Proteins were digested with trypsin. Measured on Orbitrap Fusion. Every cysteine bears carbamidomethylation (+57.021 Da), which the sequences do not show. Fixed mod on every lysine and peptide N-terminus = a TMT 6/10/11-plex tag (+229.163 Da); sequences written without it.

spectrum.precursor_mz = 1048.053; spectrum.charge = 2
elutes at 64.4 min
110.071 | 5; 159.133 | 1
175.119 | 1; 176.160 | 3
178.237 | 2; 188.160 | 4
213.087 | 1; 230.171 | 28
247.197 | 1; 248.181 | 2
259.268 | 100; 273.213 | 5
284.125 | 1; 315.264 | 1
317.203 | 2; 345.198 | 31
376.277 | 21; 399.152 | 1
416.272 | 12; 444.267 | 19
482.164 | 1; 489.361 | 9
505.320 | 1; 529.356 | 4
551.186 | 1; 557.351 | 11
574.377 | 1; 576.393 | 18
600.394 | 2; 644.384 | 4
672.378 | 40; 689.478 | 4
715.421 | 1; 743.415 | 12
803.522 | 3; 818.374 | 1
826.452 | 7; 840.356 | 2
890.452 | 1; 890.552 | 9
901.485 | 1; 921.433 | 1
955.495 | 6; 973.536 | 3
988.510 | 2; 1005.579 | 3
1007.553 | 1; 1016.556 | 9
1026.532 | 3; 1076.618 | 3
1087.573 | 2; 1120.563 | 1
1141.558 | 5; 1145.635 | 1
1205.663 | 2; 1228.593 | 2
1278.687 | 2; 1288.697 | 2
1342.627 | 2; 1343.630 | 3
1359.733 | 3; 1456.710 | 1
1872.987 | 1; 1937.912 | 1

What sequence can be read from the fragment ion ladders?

The precursor ion (m/z 1048.053, charge 2+) has a neutral mass of 2094.091 Da.

With water plus a proton (19.018) as the starting point, the y ladder from the C-terminus reads:
y1 376.277: +357.259 = K(+229.16)
y2 489.361: +113.084 = L/I
y3 576.393: +87.032 = S
y4 689.478: +113.085 = L/I
y5 803.522: +114.044 = N
y6 890.552: +87.030 = S
y7 1005.579: +115.027 = D
y8 1076.618: +71.039 = A
y9 1205.663: +129.045 = E
Whole peptide (MH+) minus the last y ion: 889.44 = unidentified residues

b-ion series, N-terminus onward, starting at 1.007 (a proton):
b1 345.198: +344.191 = D with the terminal +229.16
b2 444.267: +99.069 = V
b3 557.351: +113.084 = L/I
b4 672.378: +115.027 = D
b5 743.415: +71.037 = A
b6 890.452: +147.037 = M(+15.99)

The peptide comes out as DVLDAM[+15.9949]EADSNISLK, calculated mass 2094.092 Da. These steps cannot tell L from I.

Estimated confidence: secure
Interpreted peaks:
- 376.277: y1
- 489.361: y2
- 576.393: y3
- 689.478: y4
- 803.522: y5
- 890.552: y6
- 1005.579: y7
- 1076.618: y8
- 1205.663: y9
- 345.198: b1
- 444.267: b2
- 557.351: b3
- 672.378: b4
- 743.415: b5
- 890.452: b6
- 1288.697: y10-CH4SO
- 1359.733: y11-CH4SO
- 826.452: b6-CH4SO
- 955.495: b7-CH4SO
- 1026.532: b8-CH4SO
- 1141.558: b9-CH4SO
- 1228.593: b10-CH4SO
- 1342.627: b11-CH4SO
- 317.203: a1
- 416.272: a2
- 529.356: a3
- 644.384: a4
- 715.421: a5
- 230.171: tag ion
- 1343.630: b11-CH4SO isotope